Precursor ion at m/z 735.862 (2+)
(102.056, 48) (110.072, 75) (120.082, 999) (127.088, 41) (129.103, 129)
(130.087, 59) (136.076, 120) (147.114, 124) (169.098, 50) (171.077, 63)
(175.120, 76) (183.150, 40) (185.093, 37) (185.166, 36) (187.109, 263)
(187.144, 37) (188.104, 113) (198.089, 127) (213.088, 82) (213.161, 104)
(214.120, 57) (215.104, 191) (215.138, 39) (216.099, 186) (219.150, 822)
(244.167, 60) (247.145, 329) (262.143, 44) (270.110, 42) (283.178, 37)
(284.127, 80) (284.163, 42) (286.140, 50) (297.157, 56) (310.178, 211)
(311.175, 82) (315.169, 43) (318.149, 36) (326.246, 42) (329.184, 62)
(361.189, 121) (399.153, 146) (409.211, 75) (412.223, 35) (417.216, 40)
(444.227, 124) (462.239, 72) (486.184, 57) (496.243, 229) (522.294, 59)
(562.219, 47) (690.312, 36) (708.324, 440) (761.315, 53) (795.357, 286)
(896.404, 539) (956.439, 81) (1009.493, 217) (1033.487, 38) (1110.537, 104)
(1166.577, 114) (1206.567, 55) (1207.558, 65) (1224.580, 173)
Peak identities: 102.056 [E immonium], 120.082 [F immonium], 129.103 [y1-H2O], 130.087 [y1-NH3], 136.076 [Y immonium], 147.114 [y1], 185.093 [int(SP)], 187.144 [int(TL-CO)], 188.104 [int(NT-CO)], 198.089 [int(NT-H2O)], 213.088 [int(PD)], 214.120 [int(VN)], 215.138 [int(TL)], 216.099 [int(NT)], 219.150 [a2], 247.145 [b2], 270.110 [int(PDG)], 286.140 [int(TSP)], 297.157 [int(VNT-H2O)], 310.178 [y2], 311.175 [int(NTL-H2O)], 315.169 [int(VNT)], 329.184 [int(NTL)], 361.189 [b3], 399.153 [int(PDGE)], 444.227 [b4-H2O], 462.239 [b4], 496.243 [y4], 562.219 [int(PDGEY)], 690.312 [y6-H2O], 708.324 [y6], 795.357 [y7], 896.404 [y8], 1009.493 [y9], 1110.537 [y10], 1206.567 [y11-H2O], 1207.558 [y11-NH3], 1224.580 [y11]
Assignment: FVNTLTSPDGEYK
Estimated probability: 99%
Also possible: -
Calculated mass: 1469.7038 Da; Share of listed intensity explained: 78%; Bond coverage: 9 of 12; Species: Candida albicans; Measured neutral mass: 1469.709 Da; Order not shown by the fragments: F1-V2, P8-D9, G10-E11

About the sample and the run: The biological material was derived from Candida albicans. Experimental condition: material: isolated mitochondria; extract: FASP trypsin digest. Digest: trypsin. Fragmentation was carried out by HCD, with LTQ Orbitrap Elite as the instrument.